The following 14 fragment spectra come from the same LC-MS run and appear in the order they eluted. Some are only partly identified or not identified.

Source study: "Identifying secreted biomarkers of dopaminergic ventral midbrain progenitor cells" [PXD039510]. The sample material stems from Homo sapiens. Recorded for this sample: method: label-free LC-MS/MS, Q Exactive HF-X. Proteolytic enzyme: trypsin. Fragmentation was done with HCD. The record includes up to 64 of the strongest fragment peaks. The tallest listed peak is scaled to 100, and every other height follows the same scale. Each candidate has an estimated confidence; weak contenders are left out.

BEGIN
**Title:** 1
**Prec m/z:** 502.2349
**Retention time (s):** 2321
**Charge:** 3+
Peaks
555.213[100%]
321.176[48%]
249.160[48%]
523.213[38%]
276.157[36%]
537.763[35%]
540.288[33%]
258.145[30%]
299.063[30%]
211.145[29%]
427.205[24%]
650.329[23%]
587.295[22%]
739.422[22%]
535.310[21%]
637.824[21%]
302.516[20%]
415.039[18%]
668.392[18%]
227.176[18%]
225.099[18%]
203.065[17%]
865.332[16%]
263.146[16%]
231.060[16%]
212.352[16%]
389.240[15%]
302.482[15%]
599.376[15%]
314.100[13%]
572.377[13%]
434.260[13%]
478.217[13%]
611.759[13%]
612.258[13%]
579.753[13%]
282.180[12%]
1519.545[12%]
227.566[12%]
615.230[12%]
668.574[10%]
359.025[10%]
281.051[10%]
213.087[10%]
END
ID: DDTVC(cys)LAKLHDR 0.90
Mods: cysteinylation on C5
Chemical formula: C60H101N19O22S2
Order not fixed by the main ion series: C5-L6, H10-R12
Fragment assignments: 427.205 [y3], 540.288 [y4], 668.392 [y5], 739.422 [y6], 537.763 [y8(2+)], 587.295 [y9(2+)], 637.824 [y10(2+)], 231.060 [b2], 314.100 [b3-18], 203.065 [a2]

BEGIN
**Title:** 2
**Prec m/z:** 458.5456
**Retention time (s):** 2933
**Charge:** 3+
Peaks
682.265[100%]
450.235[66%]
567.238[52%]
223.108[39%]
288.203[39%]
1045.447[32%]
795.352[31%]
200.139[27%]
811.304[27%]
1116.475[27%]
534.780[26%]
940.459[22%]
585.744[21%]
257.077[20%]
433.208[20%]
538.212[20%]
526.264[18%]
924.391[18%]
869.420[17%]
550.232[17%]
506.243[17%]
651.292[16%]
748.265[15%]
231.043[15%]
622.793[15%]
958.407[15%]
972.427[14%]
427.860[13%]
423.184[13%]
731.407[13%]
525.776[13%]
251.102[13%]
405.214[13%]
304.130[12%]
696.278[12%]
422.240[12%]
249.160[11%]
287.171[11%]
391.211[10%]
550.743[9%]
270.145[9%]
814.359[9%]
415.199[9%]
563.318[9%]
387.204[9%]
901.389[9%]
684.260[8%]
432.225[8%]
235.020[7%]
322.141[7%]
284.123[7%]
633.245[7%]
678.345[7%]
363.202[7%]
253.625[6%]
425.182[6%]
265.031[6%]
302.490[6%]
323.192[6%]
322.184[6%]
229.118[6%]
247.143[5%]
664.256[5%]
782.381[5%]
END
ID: KASYLDC(gsh)IR 0.90
Mods: glutathionylation on C7
Chemical formula: C56H92N16O20S2
Order not fixed by the main ion series: K1-A2, I8-R9
Fragment assignments: 288.203 [y2], 696.278 [y3], 811.304 [y4], 924.391 [y5], 200.139 [b2], 287.171 [b3], 450.235 [b4], 563.318 [b5], 678.345 [b6], 270.145 [b3-17], 432.225 [b4-18], 433.208 [b4-17], 422.240 [a4], 304.130 [internal ASY-18], 322.141 [internal ASY]

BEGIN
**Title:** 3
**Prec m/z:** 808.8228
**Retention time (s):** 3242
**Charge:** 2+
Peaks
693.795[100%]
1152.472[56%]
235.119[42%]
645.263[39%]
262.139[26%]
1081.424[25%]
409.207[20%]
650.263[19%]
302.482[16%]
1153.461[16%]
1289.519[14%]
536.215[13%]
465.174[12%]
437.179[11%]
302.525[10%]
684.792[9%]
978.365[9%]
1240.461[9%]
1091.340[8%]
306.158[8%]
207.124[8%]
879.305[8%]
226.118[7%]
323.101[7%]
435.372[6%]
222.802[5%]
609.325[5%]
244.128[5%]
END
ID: DDPHAC(cys)YSTVFDK 0.85
Mods: cysteinylation on C6
Chemical formula: C68H97N17O25S2
Order not fixed by the main ion series: C6-S8, T9-V10, D12-K13
Fragment assignments: 262.139 [y2], 409.207 [y3], 609.325 [y5], 1081.424 [y8], 1152.472 [y9], 1289.519 [y10], 645.263 [y10(2+)], 693.795 [y11(2+)], 465.174 [b4], 536.215 [b5], 244.128 [y2-18], 684.792 [y11-18(2+)], 1091.340 [b9-18], 437.179 [a4], 207.124 [internal PH-28], 235.119 [internal PH], 306.158 [internal PHA]

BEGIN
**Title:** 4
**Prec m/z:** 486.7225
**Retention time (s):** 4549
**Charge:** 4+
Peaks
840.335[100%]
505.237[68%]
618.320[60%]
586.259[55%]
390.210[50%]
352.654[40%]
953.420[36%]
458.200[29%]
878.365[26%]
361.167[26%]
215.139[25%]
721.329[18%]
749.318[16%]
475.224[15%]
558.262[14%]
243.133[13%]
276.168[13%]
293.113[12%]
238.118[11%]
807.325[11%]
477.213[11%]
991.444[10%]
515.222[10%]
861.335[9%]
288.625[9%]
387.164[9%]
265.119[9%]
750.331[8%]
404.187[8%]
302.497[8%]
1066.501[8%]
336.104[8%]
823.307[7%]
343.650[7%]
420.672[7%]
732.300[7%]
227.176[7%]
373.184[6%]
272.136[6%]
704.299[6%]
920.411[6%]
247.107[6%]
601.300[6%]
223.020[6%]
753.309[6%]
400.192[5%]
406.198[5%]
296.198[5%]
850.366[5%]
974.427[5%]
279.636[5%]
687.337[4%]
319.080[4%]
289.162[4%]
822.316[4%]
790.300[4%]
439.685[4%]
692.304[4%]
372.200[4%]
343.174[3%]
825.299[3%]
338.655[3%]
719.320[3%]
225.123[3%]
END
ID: ADRDQYELLC(cys)LDNTR 0.90
Mods: cysteinylation on C10
Chemical formula: C78H126N24O30S2
Order not fixed by the main ion series: A1-R3, T14-R15
Fragment assignments: 276.168 [y2], 390.210 [y3], 505.237 [y4], 618.320 [y5], 840.335 [y6], 420.672 [y6(2+)], 953.420 [y7], 477.213 [y7(2+)], 1066.501 [y8], 343.174 [b3], 458.200 [b4], 586.259 [b5], 749.318 [b6], 878.365 [b7], 439.685 [b7(2+)], 991.444 [b8], 372.200 [y3-18], 373.184 [y3-17], 601.300 [y5-17], 823.307 [y6-17], 732.300 [b6-17], 861.335 [b7-17], 974.427 [b8-17], 558.262 [a5], 721.329 [a6], 850.366 [a7], 215.139 [internal EL-28], 225.123 [internal EL-18], 227.176 [internal LL], 243.133 [internal EL], 265.119 [internal YE-28], 272.136 [internal DR], 293.113 [internal YE], 336.104 [internal LC(cys)], 387.164 [internal DRD], 400.192 [internal RDQ], 406.198 [internal YEL], 515.222 [internal DRDQ]

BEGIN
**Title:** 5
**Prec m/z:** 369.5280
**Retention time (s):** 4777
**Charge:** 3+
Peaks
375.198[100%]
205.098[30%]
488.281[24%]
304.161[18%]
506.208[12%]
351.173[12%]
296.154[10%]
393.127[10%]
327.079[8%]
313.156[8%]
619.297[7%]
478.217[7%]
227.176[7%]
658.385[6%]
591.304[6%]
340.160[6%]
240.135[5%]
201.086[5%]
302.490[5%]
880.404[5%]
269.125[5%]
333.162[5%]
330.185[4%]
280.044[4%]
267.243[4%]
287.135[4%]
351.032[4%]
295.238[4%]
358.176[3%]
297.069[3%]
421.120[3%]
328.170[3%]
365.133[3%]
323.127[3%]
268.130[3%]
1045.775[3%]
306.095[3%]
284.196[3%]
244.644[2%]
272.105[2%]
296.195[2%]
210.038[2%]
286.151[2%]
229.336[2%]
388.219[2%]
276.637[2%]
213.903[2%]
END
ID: LLC(cys)GLLAER 0.90
Mods: cysteinylation on C3
Chemical formula: C46H83N13O14S2
Order not fixed by the main ion series: E8-R9
Fragment assignments: 304.161 [y2], 375.198 [y3], 488.281 [y4], 244.644 [y4(2+)], 658.385 [y6], 880.404 [y7], 227.176 [b2], 506.208 [b4], 619.297 [b5], 286.151 [y2-18], 287.135 [y2-17], 358.176 [y3-17], 478.217 [a4], 201.086 [internal AE], 280.044 [internal C(cys)G], 284.196 [internal GLL], 393.127 [internal LC(cys)G]

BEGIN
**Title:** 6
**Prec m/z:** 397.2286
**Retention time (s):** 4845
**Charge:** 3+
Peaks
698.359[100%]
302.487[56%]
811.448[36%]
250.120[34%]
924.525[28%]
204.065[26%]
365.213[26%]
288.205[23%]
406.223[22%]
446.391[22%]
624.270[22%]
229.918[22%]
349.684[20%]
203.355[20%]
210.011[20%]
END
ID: PPALISGEHLR 0.85
Mods: none
Chemical formula: C53H88N16O15
Peptide ends: one end was not made by the enzyme
Order not fixed by the main ion series: P1-A3, S6-H9, L10-R11
Fragment assignments: 288.205 [y2], 698.359 [y6], 349.684 [y6(2+)], 811.448 [y7], 406.223 [y7(2+)], 924.525 [y8]

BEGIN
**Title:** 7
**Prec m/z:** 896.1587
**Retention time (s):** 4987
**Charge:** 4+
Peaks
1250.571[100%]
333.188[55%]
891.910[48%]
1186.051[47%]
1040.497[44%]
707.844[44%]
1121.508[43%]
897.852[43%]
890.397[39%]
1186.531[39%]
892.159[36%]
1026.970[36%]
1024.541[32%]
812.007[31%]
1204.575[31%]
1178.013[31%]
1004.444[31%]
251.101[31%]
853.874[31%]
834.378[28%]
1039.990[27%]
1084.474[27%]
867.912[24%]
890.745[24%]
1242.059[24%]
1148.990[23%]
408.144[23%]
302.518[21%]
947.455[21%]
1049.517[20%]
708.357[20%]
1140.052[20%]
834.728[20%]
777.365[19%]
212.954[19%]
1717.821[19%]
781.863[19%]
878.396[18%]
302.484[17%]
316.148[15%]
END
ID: GLTEGLHGFHVHEFGDNTAGC(cys)TSAGPHFNPLSR 0.30
Fragment assignments: 1024.541 [y9], 1084.474 [y20(2+)], 1148.990 [y21(2+)], 812.007 [y22(3+)], 1004.444 [y27(3+)], 708.357 [b7], 1049.517 [b10], 707.844 [b13(2+)], 891.910 [prec-17(4+)], 892.159 [prec-17(4+) M+1]

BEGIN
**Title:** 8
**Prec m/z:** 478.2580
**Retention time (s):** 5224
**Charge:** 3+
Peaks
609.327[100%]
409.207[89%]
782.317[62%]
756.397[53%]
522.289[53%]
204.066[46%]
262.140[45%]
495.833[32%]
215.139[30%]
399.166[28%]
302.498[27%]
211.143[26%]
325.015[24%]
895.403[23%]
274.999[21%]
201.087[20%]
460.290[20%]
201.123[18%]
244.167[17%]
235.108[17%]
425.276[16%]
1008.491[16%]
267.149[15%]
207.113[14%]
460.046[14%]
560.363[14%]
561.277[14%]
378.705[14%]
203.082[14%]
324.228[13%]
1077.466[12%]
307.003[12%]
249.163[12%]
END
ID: TIIPLISQC(cys)TPK 0.35
Fragment assignments: 244.167 [y2], 782.317 [y6], 895.403 [y7], 1008.491 [y8], 215.139 [b2], 425.276 [b4]

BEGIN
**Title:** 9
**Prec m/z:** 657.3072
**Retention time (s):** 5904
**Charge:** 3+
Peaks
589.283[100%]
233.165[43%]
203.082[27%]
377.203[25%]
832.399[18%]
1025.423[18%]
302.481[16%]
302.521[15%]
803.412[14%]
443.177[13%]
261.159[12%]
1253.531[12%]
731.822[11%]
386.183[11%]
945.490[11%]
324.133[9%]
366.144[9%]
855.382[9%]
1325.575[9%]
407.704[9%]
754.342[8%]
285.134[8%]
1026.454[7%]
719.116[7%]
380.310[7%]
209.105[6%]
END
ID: LFTFHADIC(cys)TLPDTEK 0.40
Fragment assignments: 377.203 [y3], 589.283 [y5], 803.412 [y7], 1025.423 [y8], 1253.531 [y10], 855.382 [y14(2+)], 261.159 [b2], 832.399 [b7], 945.490 [b8], 407.704 [b7-18(2+)], 233.165 [a2], 209.105 [internal HA], 285.134 [internal FH], 324.133 [internal HAD], 386.183 [internal TFH], 443.177 [internal PDTE]

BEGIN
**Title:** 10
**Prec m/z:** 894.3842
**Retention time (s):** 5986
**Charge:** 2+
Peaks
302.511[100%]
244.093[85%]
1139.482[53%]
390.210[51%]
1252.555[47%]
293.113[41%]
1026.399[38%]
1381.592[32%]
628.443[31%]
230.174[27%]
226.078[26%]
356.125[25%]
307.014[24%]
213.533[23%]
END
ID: DQYELLC(gsh)LDNTR 0.85
Mods: glutathionylation on C7
Chemical formula: C72H114N20O29S2
Order not fixed by the main ion series: D1-Q2, Y3-E4, C7-D9, N10-R12
Fragment assignments: 390.210 [y3], 1026.399 [y6], 1139.482 [y7], 1252.555 [y8], 244.093 [b2], 293.113 [internal YE]

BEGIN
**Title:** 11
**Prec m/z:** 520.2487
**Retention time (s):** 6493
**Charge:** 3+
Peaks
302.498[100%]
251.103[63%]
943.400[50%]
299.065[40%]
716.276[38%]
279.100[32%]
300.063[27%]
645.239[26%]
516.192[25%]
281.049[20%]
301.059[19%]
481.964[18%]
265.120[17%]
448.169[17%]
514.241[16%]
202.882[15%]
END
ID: EYLPIGGLAEFC(cys)K 0.40
Fragment assignments: 516.192 [y3], 645.239 [y4], 716.276 [y5], 943.400 [y8], 265.120 [a2], 514.241 [prec-18(3+)]

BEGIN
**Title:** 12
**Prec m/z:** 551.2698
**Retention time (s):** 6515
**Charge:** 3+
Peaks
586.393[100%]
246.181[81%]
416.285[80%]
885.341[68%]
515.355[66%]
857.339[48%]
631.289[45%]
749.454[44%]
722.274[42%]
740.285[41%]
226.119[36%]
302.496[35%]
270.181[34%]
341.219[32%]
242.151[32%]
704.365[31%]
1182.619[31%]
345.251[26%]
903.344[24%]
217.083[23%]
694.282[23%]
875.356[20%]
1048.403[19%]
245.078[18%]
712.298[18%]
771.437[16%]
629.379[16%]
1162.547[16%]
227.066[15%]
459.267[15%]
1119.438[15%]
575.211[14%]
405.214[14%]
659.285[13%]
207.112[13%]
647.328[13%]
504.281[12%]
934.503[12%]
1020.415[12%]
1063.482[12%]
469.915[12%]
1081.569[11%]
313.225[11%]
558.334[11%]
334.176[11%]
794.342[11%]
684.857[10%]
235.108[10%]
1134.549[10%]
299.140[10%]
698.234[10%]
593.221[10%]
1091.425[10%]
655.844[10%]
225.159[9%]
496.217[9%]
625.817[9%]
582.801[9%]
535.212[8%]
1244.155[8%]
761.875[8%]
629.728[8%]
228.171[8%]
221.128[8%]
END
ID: not identified

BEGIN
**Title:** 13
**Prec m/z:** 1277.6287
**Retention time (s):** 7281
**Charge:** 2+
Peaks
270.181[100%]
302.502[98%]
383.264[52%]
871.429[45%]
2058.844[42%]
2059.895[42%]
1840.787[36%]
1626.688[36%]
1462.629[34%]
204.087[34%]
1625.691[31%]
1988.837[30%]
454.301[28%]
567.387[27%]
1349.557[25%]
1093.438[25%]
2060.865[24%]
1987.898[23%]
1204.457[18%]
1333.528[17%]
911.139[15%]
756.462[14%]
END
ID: GLVLIAFSQYLQQC(cys)PFDEHVK 0.40
Fragment assignments: 871.429 [y7], 1093.438 [y8], 1349.557 [y10], 1462.629 [y11], 1625.691 [y12], 1840.787 [y14], 270.181 [b3], 383.264 [b4], 567.387 [b6], 1204.457 [y9-17], 1626.688 [y12 M+1]

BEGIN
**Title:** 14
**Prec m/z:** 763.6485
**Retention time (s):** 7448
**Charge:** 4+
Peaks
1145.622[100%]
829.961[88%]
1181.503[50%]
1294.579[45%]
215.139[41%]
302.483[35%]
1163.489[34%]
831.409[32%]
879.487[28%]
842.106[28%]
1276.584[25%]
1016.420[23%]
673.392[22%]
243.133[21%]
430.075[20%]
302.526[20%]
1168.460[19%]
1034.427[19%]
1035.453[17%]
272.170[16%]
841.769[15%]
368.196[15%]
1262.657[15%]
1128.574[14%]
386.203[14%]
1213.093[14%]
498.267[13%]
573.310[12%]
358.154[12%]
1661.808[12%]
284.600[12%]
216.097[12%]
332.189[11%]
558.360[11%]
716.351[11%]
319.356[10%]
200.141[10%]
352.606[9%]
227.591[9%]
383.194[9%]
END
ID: ELASQPDVDGFLVGGASLKPEFVDIINAK with a sodium ion in place of a proton (+21.982 Da) (unlocalised) 0.40
Fragment assignments: 332.189 [y3], 558.360 [y5], 673.392 [y6], 1145.622 [y10], 573.310 [y10(2+)], 829.961 [y16(2+)], 879.487 [y17(2+)], 841.769 [y24(3+)], 243.133 [b2], 1034.427 [b10], 1181.503 [b11], 1294.579 [b12], 1128.574 [y10-17], 383.194 [b4-18], 1016.420 [b10-18], 1163.489 [b11-18], 1276.584 [b12-18], 215.139 [a2], 216.097 [internal SQ], 842.106 [y24(3+) M+1]